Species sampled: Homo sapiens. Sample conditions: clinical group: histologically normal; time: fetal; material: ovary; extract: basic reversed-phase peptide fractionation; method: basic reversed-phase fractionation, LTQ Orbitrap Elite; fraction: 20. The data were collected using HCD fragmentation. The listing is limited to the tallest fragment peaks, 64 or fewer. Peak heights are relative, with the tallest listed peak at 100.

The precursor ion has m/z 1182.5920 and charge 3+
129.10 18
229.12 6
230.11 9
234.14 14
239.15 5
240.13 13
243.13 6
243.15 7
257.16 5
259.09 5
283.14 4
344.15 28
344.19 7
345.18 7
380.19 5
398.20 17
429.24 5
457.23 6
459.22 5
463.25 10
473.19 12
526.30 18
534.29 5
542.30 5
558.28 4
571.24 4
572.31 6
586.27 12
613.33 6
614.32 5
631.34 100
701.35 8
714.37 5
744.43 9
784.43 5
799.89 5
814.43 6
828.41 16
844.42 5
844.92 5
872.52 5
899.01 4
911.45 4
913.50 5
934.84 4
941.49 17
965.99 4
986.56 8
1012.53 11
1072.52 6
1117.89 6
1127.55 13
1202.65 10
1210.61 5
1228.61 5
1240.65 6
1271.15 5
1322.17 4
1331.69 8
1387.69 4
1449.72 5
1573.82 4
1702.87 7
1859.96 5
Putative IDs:
- IDDLEKNIADLM[Oxidation]TQAGVEELESENKIPATQKS (prob. 0.99)
Mods: oxidation on M12 | Calculated monoisotopic mass: 3544.7454 Da | Mass error: +2.5 ppm | Bond coverage: 23 of 31 | From protein: Heat shock factor-binding protein 1 (HSBP1, O75506) | Species: Homo sapiens | Neutral mass: 3544.754 Da | Stretches of unproven order: I1-D2, T13-A15, G16-V17, E19-L20, S22-E23, T29-Q30, K31-S32
Labelled peaks: b2 at 229.12, internal TQ at 230.11, y2 at 234.14, internal LE at 243.13, internal KN at 243.15, internal QK at 257.16, internal EE at 259.09, b3 at 344.15, y3-H2O at 344.19, y3-NH3 at 345.18, internal PATQ at 398.20, a4 at 429.24, b4 at 457.23, internal SENK at 459.22, y4 at 463.25, internal DDLE at 473.19, internal PATQK at 526.30, y5 at 534.29, a5 at 558.28, b5 at 586.27, y6-H2O at 613.33, y6-NH3 at 614.32, y6 at 631.34, b6 at 714.37, y7 at 744.43, b14-H2O 2+ at 799.89, b7 at 828.41, b15 2+ at 844.42, y8 at 872.52, a8 at 913.50, b8 at 941.49, y9 at 986.56, b9 at 1012.53, b10 at 1127.55, y11 at 1202.65, b11 at 1240.65, y12 at 1331.69, b12 at 1387.69, b26-NH3 2+ at 1449.72, y14 at 1573.82, y15 at 1702.87